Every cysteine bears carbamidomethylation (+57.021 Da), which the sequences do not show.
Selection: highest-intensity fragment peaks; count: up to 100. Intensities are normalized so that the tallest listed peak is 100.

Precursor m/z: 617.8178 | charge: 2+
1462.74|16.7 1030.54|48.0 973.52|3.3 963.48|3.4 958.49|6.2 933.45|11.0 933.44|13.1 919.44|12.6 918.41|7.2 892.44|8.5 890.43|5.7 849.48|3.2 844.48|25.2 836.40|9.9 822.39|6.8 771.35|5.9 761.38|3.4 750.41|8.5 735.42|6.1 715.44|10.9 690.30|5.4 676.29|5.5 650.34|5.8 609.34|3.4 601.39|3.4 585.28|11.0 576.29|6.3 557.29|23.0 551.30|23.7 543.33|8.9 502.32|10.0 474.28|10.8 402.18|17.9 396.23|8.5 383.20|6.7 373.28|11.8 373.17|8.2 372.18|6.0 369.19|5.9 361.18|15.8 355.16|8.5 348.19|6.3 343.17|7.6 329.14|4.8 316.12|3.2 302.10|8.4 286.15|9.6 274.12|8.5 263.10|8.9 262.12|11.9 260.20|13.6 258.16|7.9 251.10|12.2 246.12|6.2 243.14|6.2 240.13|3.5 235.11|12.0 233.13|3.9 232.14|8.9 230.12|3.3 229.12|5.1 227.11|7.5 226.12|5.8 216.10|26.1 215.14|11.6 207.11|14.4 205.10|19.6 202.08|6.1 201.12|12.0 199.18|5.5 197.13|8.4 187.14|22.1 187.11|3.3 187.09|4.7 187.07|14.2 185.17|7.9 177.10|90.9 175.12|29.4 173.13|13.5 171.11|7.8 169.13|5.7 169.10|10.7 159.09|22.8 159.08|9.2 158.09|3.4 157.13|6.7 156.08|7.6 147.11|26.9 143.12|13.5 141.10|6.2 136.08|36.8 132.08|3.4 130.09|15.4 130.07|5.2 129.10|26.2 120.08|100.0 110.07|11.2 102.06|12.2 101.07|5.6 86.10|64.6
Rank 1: GFGEENVELIK
Est. probability: 99%
Close rivals: nothing close
Modifications: none | Matched intensity: 39% | Cleavages seen: 9 of 10 | From protein: FAD-binding PCMH-type domain-containing protein (SMACR_08600, A0A8S8ZRG8) | Protein positions: 480-490 | Protein's organism: Sordaria macrospora | Stretches of unproven order: G1-F2
Assigned peaks: imm. L/I 86.10, imm. E 102.06, imm. F 120.08, y1-H2O 129.10, y1-NH3 130.09, y1 147.11, a2 177.10, b2-H2O 187.09, b2 205.10, y2 260.20, b3 262.12, int(GEE) 316.12, y3 373.28, y4 502.32, y5 601.39, y6 715.44, y7 844.48, y8 973.52, y9 1030.54

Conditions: Organism(s): Sordaria macrospora. The sample: material: mycelium; medium: biomalt maize medium (BMM), liquid; time: 3 days growth; extract: anti-TagRFP-T pulldown, in-gel tryptic digest. The digest was prepared with trypsin. The spectra were recorded on Q Exactive HF. Fragments with a clear isotope pattern were recalculated as singly charged ions.